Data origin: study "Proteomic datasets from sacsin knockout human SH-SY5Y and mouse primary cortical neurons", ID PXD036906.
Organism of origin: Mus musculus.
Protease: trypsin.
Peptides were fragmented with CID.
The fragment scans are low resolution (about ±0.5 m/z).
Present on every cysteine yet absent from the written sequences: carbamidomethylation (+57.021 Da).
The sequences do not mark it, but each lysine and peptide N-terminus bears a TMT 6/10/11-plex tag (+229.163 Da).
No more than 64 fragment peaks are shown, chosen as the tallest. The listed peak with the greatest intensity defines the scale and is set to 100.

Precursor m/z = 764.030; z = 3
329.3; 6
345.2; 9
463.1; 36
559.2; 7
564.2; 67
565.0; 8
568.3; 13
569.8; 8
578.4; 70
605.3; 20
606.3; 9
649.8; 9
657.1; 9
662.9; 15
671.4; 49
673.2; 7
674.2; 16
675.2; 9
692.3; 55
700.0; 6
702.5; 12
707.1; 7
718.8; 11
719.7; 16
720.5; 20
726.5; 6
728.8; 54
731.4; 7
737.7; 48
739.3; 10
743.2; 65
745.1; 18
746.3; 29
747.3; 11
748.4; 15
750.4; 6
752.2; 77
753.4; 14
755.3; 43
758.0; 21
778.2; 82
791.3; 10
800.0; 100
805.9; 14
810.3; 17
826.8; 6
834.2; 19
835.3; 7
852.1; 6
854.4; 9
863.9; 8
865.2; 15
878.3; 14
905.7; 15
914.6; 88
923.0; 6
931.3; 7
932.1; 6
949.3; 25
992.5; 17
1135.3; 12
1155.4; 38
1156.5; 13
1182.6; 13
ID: VYLSGENYWDAAQTCQR
Conf.: 99%
Close rivals: nothing close
Theoretical neutral mass: 2289.0687 Da | Explained intensity: 58% | Bonds covered: 9 of 16 | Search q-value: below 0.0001 | Precursor neutral mass: 2289.068 Da | Stretches of unproven order: Y2-L3, S4-E6, A11-Q13, C15-R17
Assigned peaks:
329.3,b(1)
463.1,y(3)
559.2,y(9)-H2O²⁺
564.2,y(4)
565.0,y(4) isotope
568.3,y(9)²⁺
578.4,b(8)²⁺
605.3,b(3)
606.3,b(3) isotope
649.8,y(10)²⁺
671.4,b(9)²⁺
674.2,y(5)-H2O
692.3,b(4) or y(5)
719.7,b(10)-H2O²⁺
728.8,b(10)²⁺
731.4,b(5)-H2O
755.3,b(11)-H2O²⁺
758.0,p-H2O³⁺
800.0,b(12)²⁺ or y(13)²⁺
834.2,y(7)
835.3,y(7) isotope
863.9,b(13)²⁺
878.3,b(6)
914.6,b(14)²⁺
931.3,y(8)-H2O
949.3,y(8)
992.5,b(7)
1135.3,y(9)
1155.4,b(8)
1156.5,b(8) isotope